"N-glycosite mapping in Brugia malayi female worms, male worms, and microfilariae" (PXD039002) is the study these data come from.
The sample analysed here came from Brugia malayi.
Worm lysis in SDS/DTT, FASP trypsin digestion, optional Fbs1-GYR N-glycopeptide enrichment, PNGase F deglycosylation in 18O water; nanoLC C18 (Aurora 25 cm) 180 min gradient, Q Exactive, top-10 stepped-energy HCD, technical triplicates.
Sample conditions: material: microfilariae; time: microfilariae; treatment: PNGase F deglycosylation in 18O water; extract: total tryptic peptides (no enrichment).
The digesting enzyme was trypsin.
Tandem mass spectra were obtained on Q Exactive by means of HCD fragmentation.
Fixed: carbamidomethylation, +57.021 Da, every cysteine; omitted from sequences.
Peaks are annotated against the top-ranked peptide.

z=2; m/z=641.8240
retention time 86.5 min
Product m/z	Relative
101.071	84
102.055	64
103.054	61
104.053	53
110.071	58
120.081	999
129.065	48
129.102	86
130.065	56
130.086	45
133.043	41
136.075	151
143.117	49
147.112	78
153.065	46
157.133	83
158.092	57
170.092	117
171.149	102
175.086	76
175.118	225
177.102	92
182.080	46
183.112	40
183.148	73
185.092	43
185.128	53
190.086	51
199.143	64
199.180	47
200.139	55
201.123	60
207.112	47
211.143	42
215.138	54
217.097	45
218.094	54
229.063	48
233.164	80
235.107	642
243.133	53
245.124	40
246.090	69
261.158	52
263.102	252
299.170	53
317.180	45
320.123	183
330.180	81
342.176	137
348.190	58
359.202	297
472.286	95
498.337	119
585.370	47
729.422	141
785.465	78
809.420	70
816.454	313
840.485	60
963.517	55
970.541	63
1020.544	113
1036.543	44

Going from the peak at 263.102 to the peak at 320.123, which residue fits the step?
The residue matching the gap of 57.021 is glycine (G), residue mass 57.021.

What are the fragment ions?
{"120.08": "immonium F", "158.09": "y1-NH3", "175.12": "y1", "183.15": "int IP-CO", "185.09": "int PS", "211.14": "int IP", "235.11": "a2", "245.12": "y2-NH3", "263.10": "b2", "320.12": "b3", "342.18": "y3-NH3", "359.20": "y3", "472.29": "y4", "585.37": "y5", "729.42": "y7", "816.45": "y8", "963.52": "y9", "1020.54": "y10"}

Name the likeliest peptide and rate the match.
DFGFSSGIIPSR
Probability correct: 99%

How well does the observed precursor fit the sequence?
By calculation the m/z is 641.8250, which means an error of -1.5 ppm.

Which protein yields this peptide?
Bm9558, isoform e (Bm9558, A0A1I9G1G7), residues 295 to 306 (other genes whose proteins hold it: 2).